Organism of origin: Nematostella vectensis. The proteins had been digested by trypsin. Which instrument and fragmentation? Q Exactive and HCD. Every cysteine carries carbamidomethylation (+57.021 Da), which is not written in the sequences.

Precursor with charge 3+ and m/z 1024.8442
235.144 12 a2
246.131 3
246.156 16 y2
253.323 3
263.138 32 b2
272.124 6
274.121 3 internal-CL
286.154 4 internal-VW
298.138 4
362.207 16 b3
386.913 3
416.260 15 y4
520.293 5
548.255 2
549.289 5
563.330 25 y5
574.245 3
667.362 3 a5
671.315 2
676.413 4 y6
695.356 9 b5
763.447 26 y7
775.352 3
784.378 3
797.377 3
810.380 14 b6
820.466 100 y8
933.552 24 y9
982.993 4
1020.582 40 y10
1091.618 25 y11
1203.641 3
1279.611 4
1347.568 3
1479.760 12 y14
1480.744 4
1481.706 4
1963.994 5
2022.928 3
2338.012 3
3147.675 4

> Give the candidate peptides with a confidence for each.
YVVWFDPLDGSSNIDCLASIGSIFGIAR
Estimated probability: 0.99

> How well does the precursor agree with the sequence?
Since the calculated m/z is 1024.8427, the error works out to +1.5 ppm.

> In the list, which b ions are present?
b2, b3, b5 and b6.

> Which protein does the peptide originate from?
Fructose-1,6-bisphosphatase isozyme 2 (NEMVEDRAFT_v1g172491, A7SNH7), residues 110 to 137.

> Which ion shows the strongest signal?
m/z 820.466 corresponds to y8, i.e. the last 8 residues (GSIFGIAR), charge 1+.